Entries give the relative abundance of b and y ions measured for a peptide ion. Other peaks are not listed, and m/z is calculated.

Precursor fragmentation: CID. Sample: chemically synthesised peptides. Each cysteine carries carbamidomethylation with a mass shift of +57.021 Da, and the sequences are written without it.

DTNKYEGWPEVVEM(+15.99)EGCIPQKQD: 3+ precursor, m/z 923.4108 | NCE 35
262.103 1 y2
331.125 1 b3
376.167 1 b6++
390.198 6 y3
404.677 1 b7++
444.716 1 y7++
459.220 1 b4
473.227 1 y8++
497.717 1 b8++
518.257 1 y4
537.748 1 y9++
546.243 1 b9++
611.266 1 y10++
615.310 71 y5
622.283 1 b5
660.299 1 b11++
675.787 2 y11++
709.833 2 b12++
725.321 3 y12++
728.394 4 y6
751.326 3 b6
774.855 2 y13++
808.347 2 b7
839.377 2 y14++
847.872 1 b14++
887.903 20 y15++
888.424 17 y7
912.393 1 b15++
940.904 2 b16++
945.446 2 y8
994.427 25 b8
1009.453 4 y17++
1020.919 7 b17++
1074.488 2 y9
1077.461 100 b18++
1091.479 1 b9
1125.988 1 b19++
1155.506 1 y19++
1190.017 15 b20++
1219.554 1 y20++
1220.522 2 b10
1221.524 3 y10
1254.064 10 b21++
1276.575 1 y21++
1319.590 3 b11
1350.566 2 y11
1418.659 3 b12
1449.635 1 y12
1547.701 1 b13
1548.703 1 y13
1677.746 1 y14
1694.737 1 b14
1823.779 1 b15

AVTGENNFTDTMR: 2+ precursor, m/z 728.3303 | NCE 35
272.160 2 b3
306.159 3 y2
329.182 1 b4
407.207 8 y3
442.700 1 y7++
458.225 3 b5
522.234 12 y4
564.243 1 y9++
572.267 2 b6
592.754 3 y10++
623.282 21 y5
643.278 100 y11++
686.310 3 b7
692.812 3 y12++
770.350 13 y6
833.379 5 b8
884.393 9 y7
934.427 3 b9
998.436 20 y8
1049.453 5 b10
1127.479 5 y9
1150.501 1 b11
1184.500 13 y10
1281.542 2 b12
1285.548 9 y11

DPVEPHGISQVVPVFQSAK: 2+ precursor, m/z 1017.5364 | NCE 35
305.182 1 y3
312.155 1 b3
433.241 1 y4
441.198 1 b4
538.251 1 b5
580.291 4 b11++
580.309 4 y5
595.332 1 y11++
675.310 2 b6
678.351 1 b13++
679.377 1 y6
680.385 1 y13++
732.331 1 b7
748.915 7 y14++
776.430 27 y7
797.441 33 y15++
801.420 1 b15++
845.415 7 b8
861.962 10 y16++
865.449 1 b16++
875.499 8 y8
908.965 2 b17++
911.497 6 y17++
932.447 2 b9
944.484 2 b18++
960.023 100 y18++
974.567 5 y9
1060.506 1 b10
1102.625 3 y10
1159.574 4 b11
1189.658 11 y11
1258.643 18 b12
1302.742 2 y12
1355.695 1 b13
1359.763 6 y13
1454.764 2 b14
1496.822 1 y14
1593.875 5 y15
1601.832 1 b15
1722.917 1 y16
1729.891 1 b16
1816.923 1 b17
1821.986 1 y17
1887.960 1 b18

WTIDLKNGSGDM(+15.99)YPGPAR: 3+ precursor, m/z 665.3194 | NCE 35
200.619 1 y4++
246.156 1 y2
249.145 7 y5++
288.134 5 b2
343.209 6 y3
379.216 1 b6++
400.230 5 y4
401.218 3 b3
404.195 2 y7++
436.237 1 b7++
461.708 2 y8++
490.219 3 y9++
497.283 48 y5
508.264 2 b9++
516.245 4 b4
533.735 2 y10++
562.245 3 y11++
594.288 5 b11++
619.267 9 y12++
629.329 16 b5
660.346 3 y6
683.314 12 y13++
739.856 8 y14++
749.338 9 b13++
757.424 8 b6
797.370 31 y15++
797.864 31 b14++
807.382 6 y7
826.375 100 b15++
853.912 75 y16++
871.467 4 b7
904.436 34 y17++
910.420 4 b17++
922.409 4 y8
928.489 2 b8
979.430 3 y9
1015.521 2 b9
1066.462 2 y10
1072.542 1 b10
1123.484 1 y11
1187.569 1 b11
1237.527 1 y12
1334.604 1 b12
1365.622 1 y13
1478.706 1 y14
1497.668 1 b13